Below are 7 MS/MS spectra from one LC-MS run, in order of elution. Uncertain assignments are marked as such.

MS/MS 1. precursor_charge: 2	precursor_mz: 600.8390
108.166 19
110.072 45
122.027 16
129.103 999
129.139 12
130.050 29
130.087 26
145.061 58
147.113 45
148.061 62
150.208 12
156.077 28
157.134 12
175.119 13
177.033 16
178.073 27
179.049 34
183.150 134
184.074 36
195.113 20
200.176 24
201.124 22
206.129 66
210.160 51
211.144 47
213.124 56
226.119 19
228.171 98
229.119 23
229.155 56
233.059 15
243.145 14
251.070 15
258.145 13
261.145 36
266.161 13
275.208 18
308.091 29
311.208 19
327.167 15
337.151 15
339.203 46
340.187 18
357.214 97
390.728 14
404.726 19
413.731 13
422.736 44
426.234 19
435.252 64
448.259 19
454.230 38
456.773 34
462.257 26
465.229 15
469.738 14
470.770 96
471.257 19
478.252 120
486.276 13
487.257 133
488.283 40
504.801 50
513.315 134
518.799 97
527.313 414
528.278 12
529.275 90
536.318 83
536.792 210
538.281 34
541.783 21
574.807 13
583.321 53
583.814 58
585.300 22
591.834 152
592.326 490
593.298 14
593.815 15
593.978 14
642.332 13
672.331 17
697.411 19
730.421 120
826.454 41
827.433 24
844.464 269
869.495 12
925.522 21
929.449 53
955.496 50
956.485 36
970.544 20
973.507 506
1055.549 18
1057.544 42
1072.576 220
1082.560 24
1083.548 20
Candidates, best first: unidentified

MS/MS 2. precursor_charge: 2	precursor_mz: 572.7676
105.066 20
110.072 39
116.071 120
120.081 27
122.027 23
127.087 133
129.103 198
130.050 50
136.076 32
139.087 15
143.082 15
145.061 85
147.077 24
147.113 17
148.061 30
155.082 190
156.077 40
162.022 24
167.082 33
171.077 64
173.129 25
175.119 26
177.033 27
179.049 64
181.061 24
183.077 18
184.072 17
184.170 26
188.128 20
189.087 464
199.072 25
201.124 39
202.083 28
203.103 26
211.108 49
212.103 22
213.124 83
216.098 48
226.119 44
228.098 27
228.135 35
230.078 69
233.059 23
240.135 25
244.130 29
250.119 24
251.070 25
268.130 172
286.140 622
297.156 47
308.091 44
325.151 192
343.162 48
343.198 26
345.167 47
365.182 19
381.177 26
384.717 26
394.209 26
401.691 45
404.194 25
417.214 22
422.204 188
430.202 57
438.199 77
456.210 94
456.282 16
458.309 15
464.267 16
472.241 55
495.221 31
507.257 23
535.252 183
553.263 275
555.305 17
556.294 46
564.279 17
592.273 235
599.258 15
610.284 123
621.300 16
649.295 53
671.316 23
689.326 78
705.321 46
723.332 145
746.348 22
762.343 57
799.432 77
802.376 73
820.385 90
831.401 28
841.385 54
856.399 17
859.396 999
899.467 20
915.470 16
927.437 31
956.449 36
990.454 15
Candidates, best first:
  KDYQGPPDPQ - 85%
Chemical formula: C50H73N13O18; From protein: Myomesin-3 (Myom3, A2ABU4)
Fragment ions: y1-NH3 130.050, imm Y 136.076, y1 147.077, b2-H2O 226.119, b2 244.130, b6++ 345.167, y4-H2O 438.199, y4 456.210, a4 507.257, b4 535.252, y5 553.263, a5 564.279, b5 592.273, y6 610.284, b6-H2O 671.316, b6 689.326

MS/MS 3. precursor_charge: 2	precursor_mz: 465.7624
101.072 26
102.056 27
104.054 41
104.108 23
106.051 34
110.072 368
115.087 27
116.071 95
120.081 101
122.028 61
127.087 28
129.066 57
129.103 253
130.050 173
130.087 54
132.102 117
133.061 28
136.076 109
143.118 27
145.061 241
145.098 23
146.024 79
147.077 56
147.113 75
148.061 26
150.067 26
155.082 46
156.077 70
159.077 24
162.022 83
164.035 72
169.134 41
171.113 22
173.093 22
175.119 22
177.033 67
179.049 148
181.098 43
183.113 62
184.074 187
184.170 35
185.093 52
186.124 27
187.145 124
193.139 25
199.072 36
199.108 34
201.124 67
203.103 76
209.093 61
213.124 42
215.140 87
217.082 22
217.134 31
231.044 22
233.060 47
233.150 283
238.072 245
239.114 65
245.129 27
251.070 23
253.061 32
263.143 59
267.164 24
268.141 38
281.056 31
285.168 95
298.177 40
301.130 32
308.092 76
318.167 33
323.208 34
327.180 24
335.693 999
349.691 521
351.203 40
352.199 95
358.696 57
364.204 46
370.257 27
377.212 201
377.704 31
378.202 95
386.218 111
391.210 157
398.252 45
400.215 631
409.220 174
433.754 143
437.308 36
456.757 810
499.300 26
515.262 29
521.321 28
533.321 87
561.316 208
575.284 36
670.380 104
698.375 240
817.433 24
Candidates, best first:
  GARIYHTI - 90%
Chemical formula: C42H67N13O11; From protein: Microsomal glutathione S-transferase 1 (Mgst1, Q91VS7)
Fragment ions: a2 101.072, imm H 110.072, b2 129.066, y1 132.102, imm Y 136.076, y2-H2O 215.140, y2 233.150, b3-NH3 268.141, b3 285.168, b6++ 349.691, y3-H2O 352.199, a4 370.257, b7-H2O++ 391.210, b4 398.252, b7++ 400.215, parent-H2O++ 456.757, y4-H2O 515.262, a5 533.321, b5 561.316, a6 670.380, b6 698.375

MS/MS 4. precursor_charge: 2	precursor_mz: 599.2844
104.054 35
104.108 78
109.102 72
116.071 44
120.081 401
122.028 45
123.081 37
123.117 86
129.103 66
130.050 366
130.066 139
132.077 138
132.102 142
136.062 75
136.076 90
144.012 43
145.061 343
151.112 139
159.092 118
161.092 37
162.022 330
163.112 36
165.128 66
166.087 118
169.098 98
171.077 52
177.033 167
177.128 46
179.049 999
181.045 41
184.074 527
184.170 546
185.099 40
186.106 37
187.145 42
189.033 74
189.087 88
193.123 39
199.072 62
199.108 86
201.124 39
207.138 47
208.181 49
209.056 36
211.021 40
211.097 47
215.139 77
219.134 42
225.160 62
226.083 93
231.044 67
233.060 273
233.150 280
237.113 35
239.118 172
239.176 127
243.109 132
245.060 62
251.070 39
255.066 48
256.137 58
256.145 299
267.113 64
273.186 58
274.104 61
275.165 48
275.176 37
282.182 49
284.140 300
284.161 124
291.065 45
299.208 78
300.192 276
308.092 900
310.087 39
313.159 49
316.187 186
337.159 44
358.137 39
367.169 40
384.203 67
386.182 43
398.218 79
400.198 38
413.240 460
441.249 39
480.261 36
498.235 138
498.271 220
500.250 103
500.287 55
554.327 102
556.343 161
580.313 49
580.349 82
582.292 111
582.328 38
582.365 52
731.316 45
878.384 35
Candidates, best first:
  NQDKMNFSTL - 70%
Fragment ions: imm M 104.054, imm F 120.081, y1 132.102, y2-H2O 215.139, b2-NH3 226.083, y2 233.150, b2 243.109, b3 358.137, b6 731.316, b7 878.384

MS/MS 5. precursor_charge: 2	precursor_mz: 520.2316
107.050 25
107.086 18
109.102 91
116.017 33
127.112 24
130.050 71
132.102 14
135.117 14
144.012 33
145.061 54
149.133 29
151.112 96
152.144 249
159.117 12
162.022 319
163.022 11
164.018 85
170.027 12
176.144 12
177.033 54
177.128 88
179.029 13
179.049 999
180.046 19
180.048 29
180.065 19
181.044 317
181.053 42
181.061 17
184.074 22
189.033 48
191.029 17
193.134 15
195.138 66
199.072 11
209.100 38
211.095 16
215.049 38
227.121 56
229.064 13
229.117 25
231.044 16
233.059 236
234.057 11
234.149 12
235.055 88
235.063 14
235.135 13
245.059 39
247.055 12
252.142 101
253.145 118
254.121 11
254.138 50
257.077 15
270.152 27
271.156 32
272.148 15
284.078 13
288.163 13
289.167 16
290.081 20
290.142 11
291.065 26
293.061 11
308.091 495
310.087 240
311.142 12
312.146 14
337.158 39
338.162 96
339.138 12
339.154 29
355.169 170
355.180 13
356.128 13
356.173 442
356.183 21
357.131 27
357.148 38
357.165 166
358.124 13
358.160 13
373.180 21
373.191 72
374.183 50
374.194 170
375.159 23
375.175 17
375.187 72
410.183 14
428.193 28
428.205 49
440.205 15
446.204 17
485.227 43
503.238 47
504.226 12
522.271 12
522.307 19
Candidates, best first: no confident match

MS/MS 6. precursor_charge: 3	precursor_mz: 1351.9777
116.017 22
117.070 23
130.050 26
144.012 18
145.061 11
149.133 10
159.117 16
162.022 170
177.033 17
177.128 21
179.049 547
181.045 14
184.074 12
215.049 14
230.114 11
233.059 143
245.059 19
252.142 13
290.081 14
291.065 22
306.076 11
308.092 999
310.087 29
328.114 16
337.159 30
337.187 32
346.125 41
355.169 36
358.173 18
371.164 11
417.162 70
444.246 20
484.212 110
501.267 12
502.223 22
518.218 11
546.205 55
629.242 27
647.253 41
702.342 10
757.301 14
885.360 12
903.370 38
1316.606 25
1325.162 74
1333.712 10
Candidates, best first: unknown

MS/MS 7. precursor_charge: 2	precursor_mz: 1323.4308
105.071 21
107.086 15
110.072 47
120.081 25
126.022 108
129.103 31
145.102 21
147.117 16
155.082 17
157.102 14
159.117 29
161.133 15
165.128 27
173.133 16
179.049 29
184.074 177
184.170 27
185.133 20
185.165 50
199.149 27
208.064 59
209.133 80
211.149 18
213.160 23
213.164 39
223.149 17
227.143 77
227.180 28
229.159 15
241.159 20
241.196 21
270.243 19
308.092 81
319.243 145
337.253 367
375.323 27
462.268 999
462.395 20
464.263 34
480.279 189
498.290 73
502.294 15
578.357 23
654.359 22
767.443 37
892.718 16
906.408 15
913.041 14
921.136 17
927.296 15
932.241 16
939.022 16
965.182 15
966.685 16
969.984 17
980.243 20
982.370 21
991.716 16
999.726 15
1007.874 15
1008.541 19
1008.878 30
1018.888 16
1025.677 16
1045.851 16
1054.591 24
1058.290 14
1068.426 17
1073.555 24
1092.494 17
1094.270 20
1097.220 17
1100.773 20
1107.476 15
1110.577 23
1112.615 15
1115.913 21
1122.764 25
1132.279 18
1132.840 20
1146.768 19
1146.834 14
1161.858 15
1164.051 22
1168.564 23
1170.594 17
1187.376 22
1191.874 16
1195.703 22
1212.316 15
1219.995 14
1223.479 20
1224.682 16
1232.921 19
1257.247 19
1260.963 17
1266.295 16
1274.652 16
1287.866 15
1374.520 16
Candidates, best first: no reliable match

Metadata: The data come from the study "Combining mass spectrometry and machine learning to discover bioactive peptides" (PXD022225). The origin of the sample is Mus musculus. Sample details: material: liver; strain: C57BL/KS; genotype: Lepr db/+; health: lean control; time: age 15 weeks. The peptides under study were measured in the absence of a protease digestion step. Fragmentation was carried out by HCD.